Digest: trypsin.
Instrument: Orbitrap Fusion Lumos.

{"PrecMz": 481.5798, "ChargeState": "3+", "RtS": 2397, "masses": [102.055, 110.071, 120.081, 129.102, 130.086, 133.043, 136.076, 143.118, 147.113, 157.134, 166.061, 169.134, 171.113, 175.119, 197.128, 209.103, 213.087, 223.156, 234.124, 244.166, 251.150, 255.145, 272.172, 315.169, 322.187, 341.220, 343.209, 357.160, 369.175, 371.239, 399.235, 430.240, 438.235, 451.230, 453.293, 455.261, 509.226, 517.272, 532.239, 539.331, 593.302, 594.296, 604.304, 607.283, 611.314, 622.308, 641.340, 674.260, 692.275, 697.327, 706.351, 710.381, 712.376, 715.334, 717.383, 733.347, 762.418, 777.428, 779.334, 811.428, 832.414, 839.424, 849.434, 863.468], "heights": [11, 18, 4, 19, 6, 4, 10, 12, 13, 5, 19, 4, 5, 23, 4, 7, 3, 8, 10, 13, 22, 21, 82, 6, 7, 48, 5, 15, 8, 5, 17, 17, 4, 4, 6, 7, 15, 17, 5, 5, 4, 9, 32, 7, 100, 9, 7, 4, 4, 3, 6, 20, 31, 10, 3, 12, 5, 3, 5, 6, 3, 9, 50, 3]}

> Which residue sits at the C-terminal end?
R (arginine).

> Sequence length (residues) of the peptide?
Its length is 13 residues.

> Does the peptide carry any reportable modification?
Negative.

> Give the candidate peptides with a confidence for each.
RLEPDVESSSAPR, probability 99%

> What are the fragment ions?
{"102.06": "immonium E", "175.12": "y1", "213.09": "int(PD)", "255.15": "y2-NH3", "272.17": "y2", "343.21": "y3", "371.24": "a3", "399.24": "b3", "430.24": "y4", "517.27": "y5", "593.30": "b5-H2O", "604.30": "y6", "611.31": "b5", "710.38": "b6", "715.33": "y7-H2O", "733.35": "y7", "811.43": "a7", "832.41": "y8", "839.42": "b7"}

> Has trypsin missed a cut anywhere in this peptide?
Yes, 1; the enzyme did not cut after R1.

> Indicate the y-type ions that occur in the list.
y1, y2, y3, y4, y5, y6, y7 and y8.

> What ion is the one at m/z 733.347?
m/z 733.347 is identified as y7, representing the last 7 residues (ESSSAPR), charge 1+.